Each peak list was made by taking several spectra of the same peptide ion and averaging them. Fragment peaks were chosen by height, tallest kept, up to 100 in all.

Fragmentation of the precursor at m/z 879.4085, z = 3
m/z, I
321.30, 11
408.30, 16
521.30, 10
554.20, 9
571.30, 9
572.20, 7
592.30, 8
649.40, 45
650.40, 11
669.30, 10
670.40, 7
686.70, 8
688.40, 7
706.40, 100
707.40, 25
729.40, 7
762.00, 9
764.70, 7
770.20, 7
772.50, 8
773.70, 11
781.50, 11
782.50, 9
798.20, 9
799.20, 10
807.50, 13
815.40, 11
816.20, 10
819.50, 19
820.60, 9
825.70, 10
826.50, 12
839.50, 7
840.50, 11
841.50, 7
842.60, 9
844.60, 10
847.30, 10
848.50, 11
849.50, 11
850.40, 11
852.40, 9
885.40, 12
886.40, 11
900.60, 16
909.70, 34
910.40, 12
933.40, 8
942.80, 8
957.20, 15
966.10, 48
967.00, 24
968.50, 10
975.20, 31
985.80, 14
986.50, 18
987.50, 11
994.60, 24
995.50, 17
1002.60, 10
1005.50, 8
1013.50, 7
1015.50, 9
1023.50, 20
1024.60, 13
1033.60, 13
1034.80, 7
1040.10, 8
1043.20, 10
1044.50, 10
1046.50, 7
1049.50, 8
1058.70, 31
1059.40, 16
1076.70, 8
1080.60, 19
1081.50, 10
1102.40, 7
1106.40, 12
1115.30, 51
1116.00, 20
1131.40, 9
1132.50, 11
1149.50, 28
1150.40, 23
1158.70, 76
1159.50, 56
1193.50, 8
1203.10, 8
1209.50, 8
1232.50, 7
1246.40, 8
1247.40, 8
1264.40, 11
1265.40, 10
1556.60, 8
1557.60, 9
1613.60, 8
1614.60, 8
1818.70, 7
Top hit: QNGDGVGGSITYDYEGFGIGGAISSSK, 0.99
Modified residues: none | Elemental formula: C113H170N30O43 | Calculated monoisotopic mass: 2635.2038 Da | Share of listed intensity explained: 54% | Bonds covered: 16 of 26 | From protein: Outer membrane porin C (ompC, P06996) | Position in protein: 196-222 | Protein's organism: Escherichia coli
Matched peaks:
| m/z | ion |
|---|---|
| 321.30 | y3 +SSK |
| 408.30 | y4 +S |
| 521.30 | y5 +I |
| 592.30 | y6 +A |
| 649.40 | y7 +G |
| 706.40 | y8 +G |
| 819.50 | y9 +I |
| 1080.60 | y12 +GFG |
| 1209.50 | y13 +E |
| 686.70 | y14++ +Y |
| 1033.60 | y21++ |
| 571.30 | b6 |
| 772.50 | b9 +GGS |
| 885.40 | b10 +I |
| 986.50 | b11 +T |
| 1149.50 | b12 +Y |
| 1556.60 | b15 +DYE |
| 1613.60 | b16 +G |
| 807.50 | b16++ |
| 909.70 | b18++ +FG |
| 966.10 | b19++ +I |
| 994.60 | b20++ +G |
| 1058.70 | b22++ +GA |
| 1115.30 | b23++ +I |
| 1158.70 | b24++ +S |
| 688.40 | y8-H2O |
| 968.50 | b11-H2O |
| 1132.50 | b12-NH3 |
| 900.60 | b18-H2O++ |
| 957.20 | b19-H2O++ |
| 1049.50 | b22-H2O++ |
| 650.40 | y7 isotope |
| 707.40 | y8 isotope |
| 820.60 | y9 isotope |
| 987.50 | b11 isotope |
| 1081.50 | y12 isotope |
| 1150.40 | b12 isotope |
| 1557.60 | b15 isotope |
| 1614.60 | b16 isotope |

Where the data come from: The sample was taken from Escherichia coli. Fragmented by CID. Fragment m/z values are accurate only to about 0.5.